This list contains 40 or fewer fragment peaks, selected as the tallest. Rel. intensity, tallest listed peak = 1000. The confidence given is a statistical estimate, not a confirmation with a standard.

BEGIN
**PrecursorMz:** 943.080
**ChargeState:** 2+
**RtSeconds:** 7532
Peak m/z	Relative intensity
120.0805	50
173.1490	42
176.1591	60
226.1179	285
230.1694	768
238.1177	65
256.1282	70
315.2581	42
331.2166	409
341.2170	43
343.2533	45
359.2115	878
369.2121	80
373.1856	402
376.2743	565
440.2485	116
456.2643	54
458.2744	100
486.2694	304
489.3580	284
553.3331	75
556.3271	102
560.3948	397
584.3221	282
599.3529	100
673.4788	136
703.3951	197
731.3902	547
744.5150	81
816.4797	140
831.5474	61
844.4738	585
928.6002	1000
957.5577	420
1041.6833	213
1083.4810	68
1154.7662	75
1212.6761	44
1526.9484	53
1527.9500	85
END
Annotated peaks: y1 at 376.2743 | y2 at 489.3580 | y3 at 560.3948 | y4 at 673.4788 | y5 at 744.5150 | y6 at 831.5474 | y7 at 928.6002 | y8 at 1041.6833 | y9 at 1154.7662 | y12 at 1526.9484 | b1 at 359.2115 | b2 at 456.2643 | b3 at 584.3221 | b4 at 731.3902 | b5 at 844.4738 | b6 at 957.5577 | b9 at 1212.6761 | a1 at 331.2166 | a3 at 556.3271 | a4 at 703.3951 | a5 at 816.4797 | int PQ at 226.1179 | int PSA-H2O at 238.1177 | int PSA at 256.1282 | int IPSA at 369.2121 | int PQF at 373.1856 | int PSAIA at 440.2485 | int PQFI at 486.2694 | int PSAIAI at 553.3331 | int PQFII at 599.3529 | F immonium at 120.0805 | whole tag at 230.1694 | y12 M+1 at 1527.9500
Interpretation: [TMT6plex]-EPQFIIPSAIAIK[TMT6plex] (0.99)
Elemental formula: C84[13C]8H151N17[15N]2O22 | Calculated mass: 1884.1490 Da | Explained intensity: 96% | Bonds covered: 12 of 12 | From protein: Actin-related protein 3 (Arp3, P32392) | Measured neutral mass: 1884.145 Da | Order taken from the database: none

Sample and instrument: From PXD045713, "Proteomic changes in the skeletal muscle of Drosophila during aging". The sample was taken from Drosophila melanogaster. Experimental condition: run type: fraction series; strain: w1118; material: thorax (skeletal muscle), male; mixed conditions: age 1 week and 8 weeks; fraction: 4. Peptides were generated by digestion with trypsin. Spectra were recorded on Orbitrap Fusion using HCD fragmentation.